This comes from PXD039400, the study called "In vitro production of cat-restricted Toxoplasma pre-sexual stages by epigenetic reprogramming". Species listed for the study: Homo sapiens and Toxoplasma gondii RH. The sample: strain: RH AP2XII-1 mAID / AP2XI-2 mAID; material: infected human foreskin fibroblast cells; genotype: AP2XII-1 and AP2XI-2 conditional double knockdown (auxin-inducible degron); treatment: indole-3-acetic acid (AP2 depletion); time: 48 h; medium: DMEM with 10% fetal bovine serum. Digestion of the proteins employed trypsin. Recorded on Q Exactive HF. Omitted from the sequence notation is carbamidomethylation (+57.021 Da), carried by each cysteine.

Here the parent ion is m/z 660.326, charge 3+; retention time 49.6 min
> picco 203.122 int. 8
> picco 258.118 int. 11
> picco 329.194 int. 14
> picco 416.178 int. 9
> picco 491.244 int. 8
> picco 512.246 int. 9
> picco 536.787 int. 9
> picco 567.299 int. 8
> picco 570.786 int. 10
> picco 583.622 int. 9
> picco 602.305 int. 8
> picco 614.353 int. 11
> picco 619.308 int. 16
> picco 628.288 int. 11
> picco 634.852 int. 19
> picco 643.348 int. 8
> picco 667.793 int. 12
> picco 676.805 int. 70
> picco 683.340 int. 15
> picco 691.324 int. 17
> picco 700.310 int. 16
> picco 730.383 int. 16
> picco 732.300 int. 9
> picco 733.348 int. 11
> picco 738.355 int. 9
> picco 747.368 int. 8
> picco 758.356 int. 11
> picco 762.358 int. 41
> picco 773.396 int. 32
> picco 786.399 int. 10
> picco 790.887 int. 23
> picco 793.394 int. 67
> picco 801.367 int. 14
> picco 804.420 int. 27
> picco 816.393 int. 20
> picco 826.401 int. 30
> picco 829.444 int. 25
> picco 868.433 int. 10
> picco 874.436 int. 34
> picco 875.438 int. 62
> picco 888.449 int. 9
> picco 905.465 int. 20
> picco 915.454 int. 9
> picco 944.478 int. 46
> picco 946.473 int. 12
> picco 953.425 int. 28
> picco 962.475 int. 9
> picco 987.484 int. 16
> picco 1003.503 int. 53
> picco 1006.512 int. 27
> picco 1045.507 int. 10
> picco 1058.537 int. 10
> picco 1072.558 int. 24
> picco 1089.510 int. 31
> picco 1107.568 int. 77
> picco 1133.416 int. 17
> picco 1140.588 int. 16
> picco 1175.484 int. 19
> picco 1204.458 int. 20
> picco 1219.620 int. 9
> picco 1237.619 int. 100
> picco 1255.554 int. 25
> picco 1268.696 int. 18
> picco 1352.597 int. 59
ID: VMPASQGAPHGAIAAESQEK, 99%
PTMs: none
Molecular formula: C83H135N25O29S
Calculated monoisotopic mass: 1977.9578 Da
Explained intensity: 32%
Backbone bonds with an ion: 13 of 19
Order not shown by the fragments: V1-M2, G7-A8, A15-E16, S17-K20
Assigned peaks:
> picco 203.122 int. 8 a2
> picco 258.118 int. 11 none
> picco 329.194 int. 14 none
> picco 416.178 int. 9 int(AESQ)
> picco 491.244 int. 8 y4
> picco 512.246 int. 9 int(PASQGA)
> picco 536.787 int. 9 none
> picco 567.299 int. 8 none
> picco 570.786 int. 10 y11++
> picco 583.622 int. 9 y18+++
> picco 602.305 int. 8 none
> picco 614.353 int. 11 none
> picco 619.308 int. 16 y12++
> picco 628.288 int. 11 none
> picco 634.852 int. 19 none
> picco 643.348 int. 8 none
> picco 667.793 int. 12 none
> picco 676.805 int. 70 none
> picco 683.340 int. 15 y14++
> picco 691.324 int. 17 y6
> picco 700.310 int. 16 none
> picco 730.383 int. 16 none
> picco 732.300 int. 9 none
> picco 733.348 int. 11 none
> picco 738.355 int. 9 y15-H2O++
> picco 747.368 int. 8 y15++
> picco 758.356 int. 11 none
> picco 762.358 int. 41 y7
> picco 773.396 int. 32 none
> picco 786.399 int. 10 none
> picco 790.887 int. 23 y16++
> picco 793.394 int. 67 none
> picco 801.367 int. 14 none
> picco 804.420 int. 27 none
> picco 816.393 int. 20 none
> picco 826.401 int. 30 y17++
> picco 829.444 int. 25 none
> picco 868.433 int. 10 none
> picco 874.436 int. 34 none
> picco 875.438 int. 62 y8
> picco 888.449 int. 9 none
> picco 905.465 int. 20 none
> picco 915.454 int. 9 none
> picco 944.478 int. 46 none
> picco 946.473 int. 12 y9
> picco 953.425 int. 28 none
> picco 962.475 int. 9 none
> picco 987.484 int. 16 none
> picco 1003.503 int. 53 y10
> picco 1006.512 int. 27 none
> picco 1045.507 int. 10 none
> picco 1058.537 int. 10 none
> picco 1072.558 int. 24 none
> picco 1089.510 int. 31 none
> picco 1107.568 int. 77 none
> picco 1133.416 int. 17 none
> picco 1140.588 int. 16 none
> picco 1175.484 int. 19 none
> picco 1204.458 int. 20 none
> picco 1219.620 int. 9 y12-H2O
> picco 1237.619 int. 100 y12
> picco 1255.554 int. 25 none
> picco 1268.696 int. 18 none
> picco 1352.597 int. 59 none